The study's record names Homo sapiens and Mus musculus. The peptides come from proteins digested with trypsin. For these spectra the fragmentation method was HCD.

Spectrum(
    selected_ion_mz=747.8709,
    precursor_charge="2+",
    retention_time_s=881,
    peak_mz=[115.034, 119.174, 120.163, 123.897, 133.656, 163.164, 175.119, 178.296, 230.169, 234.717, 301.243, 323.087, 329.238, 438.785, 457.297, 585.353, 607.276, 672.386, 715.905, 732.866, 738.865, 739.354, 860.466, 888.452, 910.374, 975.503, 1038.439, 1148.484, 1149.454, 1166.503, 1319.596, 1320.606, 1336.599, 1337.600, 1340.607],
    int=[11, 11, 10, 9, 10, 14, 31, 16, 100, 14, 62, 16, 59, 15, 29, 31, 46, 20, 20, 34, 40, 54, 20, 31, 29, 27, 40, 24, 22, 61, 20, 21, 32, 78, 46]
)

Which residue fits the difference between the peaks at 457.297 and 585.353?
A residue mass of 128.059, that of glutamine (Q), matches the observed gap of 128.056.

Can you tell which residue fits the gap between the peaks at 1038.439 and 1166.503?
The spacing comes out at 128.064. That corresponds to glutamine (Q), residue mass 128.059.

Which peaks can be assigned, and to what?
y1 +R (175.119); y6 (607.276); y9 +SSE (910.374); y10 +Q (1038.439); y11 +Q (1166.503); b1 +(+229.16)-V (329.238); b2 +Q (457.297); b3 +Q (585.353); b4 +S (672.386); b6 +SE (888.452); b7 +S (975.503); b11 (1320.606); y11-H2O (1148.484); y11-NH3 (1149.454); a1 (301.243); a6 (860.466); prec-H2O²⁺ (738.865); prec-NH3²⁺ (739.354); whole tag (230.169)

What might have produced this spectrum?
(+229.16)-VQQSSESSGNSR
Estimated probability: 99%

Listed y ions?
y1, y6, y9, y10 and y11.